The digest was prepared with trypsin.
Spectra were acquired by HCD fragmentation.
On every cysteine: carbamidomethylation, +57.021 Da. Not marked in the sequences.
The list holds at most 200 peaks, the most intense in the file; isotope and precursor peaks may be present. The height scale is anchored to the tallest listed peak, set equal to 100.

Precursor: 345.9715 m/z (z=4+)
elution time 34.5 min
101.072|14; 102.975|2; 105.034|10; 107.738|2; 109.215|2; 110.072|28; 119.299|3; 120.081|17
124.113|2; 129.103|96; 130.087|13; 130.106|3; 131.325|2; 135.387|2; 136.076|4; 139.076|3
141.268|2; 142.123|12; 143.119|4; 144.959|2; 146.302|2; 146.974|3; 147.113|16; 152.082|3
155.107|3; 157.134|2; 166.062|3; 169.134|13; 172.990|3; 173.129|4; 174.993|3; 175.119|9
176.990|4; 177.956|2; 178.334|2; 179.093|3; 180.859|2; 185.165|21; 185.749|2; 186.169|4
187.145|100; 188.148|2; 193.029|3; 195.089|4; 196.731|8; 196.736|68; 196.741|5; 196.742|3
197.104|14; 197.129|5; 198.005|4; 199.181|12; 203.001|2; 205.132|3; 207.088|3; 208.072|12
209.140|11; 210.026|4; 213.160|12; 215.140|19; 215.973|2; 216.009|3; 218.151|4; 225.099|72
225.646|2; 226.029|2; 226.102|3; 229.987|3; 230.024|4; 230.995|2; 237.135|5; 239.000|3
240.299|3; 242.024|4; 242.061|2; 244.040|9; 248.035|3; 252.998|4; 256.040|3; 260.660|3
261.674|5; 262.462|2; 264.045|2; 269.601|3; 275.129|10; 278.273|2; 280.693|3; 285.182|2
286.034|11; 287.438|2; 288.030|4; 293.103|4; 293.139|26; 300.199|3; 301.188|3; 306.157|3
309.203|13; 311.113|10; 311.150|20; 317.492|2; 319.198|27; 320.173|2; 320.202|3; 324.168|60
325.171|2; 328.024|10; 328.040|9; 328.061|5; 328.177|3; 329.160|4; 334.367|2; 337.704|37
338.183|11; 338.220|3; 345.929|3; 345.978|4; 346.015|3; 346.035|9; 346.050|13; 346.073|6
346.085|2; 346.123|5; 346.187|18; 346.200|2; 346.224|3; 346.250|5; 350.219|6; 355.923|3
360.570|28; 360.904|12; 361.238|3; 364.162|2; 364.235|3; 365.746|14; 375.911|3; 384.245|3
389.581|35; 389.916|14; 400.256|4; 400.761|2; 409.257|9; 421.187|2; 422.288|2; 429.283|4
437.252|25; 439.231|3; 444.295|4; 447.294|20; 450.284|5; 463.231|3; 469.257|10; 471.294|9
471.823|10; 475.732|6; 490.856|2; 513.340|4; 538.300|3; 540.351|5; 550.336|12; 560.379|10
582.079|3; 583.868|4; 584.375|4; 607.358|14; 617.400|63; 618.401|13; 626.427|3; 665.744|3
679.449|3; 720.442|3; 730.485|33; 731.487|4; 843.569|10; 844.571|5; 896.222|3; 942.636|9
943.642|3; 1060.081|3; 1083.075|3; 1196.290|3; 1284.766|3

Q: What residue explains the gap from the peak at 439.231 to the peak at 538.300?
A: The peaks are 99.069 apart, matching valine (V) with residue mass 99.068.

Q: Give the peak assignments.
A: 110.072 is immonium H | 129.103 is y1-H2O+ | 130.087 is y1-NH3+ | 130.106 is y1-H2O+ isotope | 147.113 is y1+ | 187.145 is a2+ | 188.148 is a2+ isotope | 197.129 is b2-H2O+ | 215.140 is b2+ | 218.151 is y2+ | 280.693 is y5++ | 300.199 is y6-H2O++ | 301.188 is y3-H2O+ | 306.157 is internal SHV-H2O | 309.203 is y6++ | 319.198 is y3+ | 320.173 is internal ISH-H2O | 320.202 is y3+ isotope | 324.168 is internal SHV | 325.171 is internal SHV isotope | 338.183 is internal ISH | 350.219 is internal HVI | 360.570 is y10+++ | 360.904 is y10+++ isotope | 361.238 is y10+++ 2nd isotope | 365.746 is y7++ | 389.581 is y11+++ | 389.916 is y11+++ isotope | 400.256 is internal GLKT | 422.288 is y8++ | 429.283 is y4-H2O+ | 437.252 is internal ISHV | 439.231 is b4+ | 447.294 is y4+ | 471.823 is y9++ | 538.300 is b5+ | 540.351 is y10++ | 560.379 is y5+ | 583.868 is y11++ | 584.375 is y11++ isotope | 617.400 is y6+ | 618.401 is y6+ isotope | 730.485 is y7+ | 731.487 is y7+ isotope | 843.569 is y8+ | 844.571 is y8+ isotope | 942.636 is y9+ | 943.642 is y9+ isotope

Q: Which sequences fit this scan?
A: TISHVIIGLKTAK 99%

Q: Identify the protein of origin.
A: RuvB-like 1 (RUVBL1, Q9Y265), residues 153 to 165.